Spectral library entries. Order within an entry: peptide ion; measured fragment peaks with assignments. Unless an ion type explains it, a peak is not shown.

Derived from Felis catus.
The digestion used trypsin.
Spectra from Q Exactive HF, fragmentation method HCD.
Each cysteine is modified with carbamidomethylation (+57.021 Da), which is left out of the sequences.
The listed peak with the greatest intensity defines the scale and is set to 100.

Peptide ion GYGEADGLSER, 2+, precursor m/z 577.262
84.045 = 3 (E-H2O immonium)
86.097 = 45 (L/I immonium)
102.056 = 2 (E immonium)
112.088 = 5 (R-NH3 immonium)
136.076 = 100 (Y immonium)
158.093 = 11 (y1-NH3)
159.076 = 9 (internal GE-CO)
173.056 = 4 (internal DG)
175.119 = 62 (y1)
187.072 = 15 (internal GE)
193.097 = 53 (a2)
221.092 = 14 (b2)
244.093 = 14 (internal ADG)
258.110 = 2 (internal GEA)
278.114 = 8 (b3)
373.135 = 3 (internal GEAD)
391.194 = 4 (y3)
504.283 = 2 (y4)
561.300 = 27 (y5)
676.325 = 11 (y6)
747.364 = 18 (y7)
876.406 = 12 (y8)
933.430 = 19 (y9)
ID confidence: 0.99

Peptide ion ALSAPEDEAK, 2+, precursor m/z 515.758
84.045 = 3 (E-H2O immonium)
84.081 = 9 (K-NH3 immonium)
86.097 = 76 (L/I immonium)
129.103 = 17 (y1-H2O)
130.087 = 7 (y1-NH3)
131.081 = 7 (internal SA-CO)
147.113 = 15 (y1)
157.134 = 100 (a2)
159.077 = 4 (internal SA)
169.098 = 3 (internal AP)
185.129 = 34 (b2)
199.108 = 5 (internal PE-CO)
200.140 = 2 (y2-H2O)
201.124 = 4 (y2-NH3)
218.150 = 11 (y2)
227.103 = 11 (internal PE)
245.078 = 3 (internal ED)
254.150 = 20 (b3-H2O)
272.160 = 7 (b3)
316.116 = 3 (internal DEA)
325.189 = 3 (b4-H2O)
329.182 = 7 (y3-H2O)
342.130 = 17 (internal PED)
344.661 = 17 (y6++)
347.193 = 7 (y3)
462.220 = 11 (y4)
471.172 = 14 (internal PEDE)
542.210 = 9 (internal PEDEA)
670.303 = 4 (y6-H2O)
688.315 = 42 (y6)
759.353 = 6 (y7)
846.385 = 20 (y8)
ID confidence: 0.99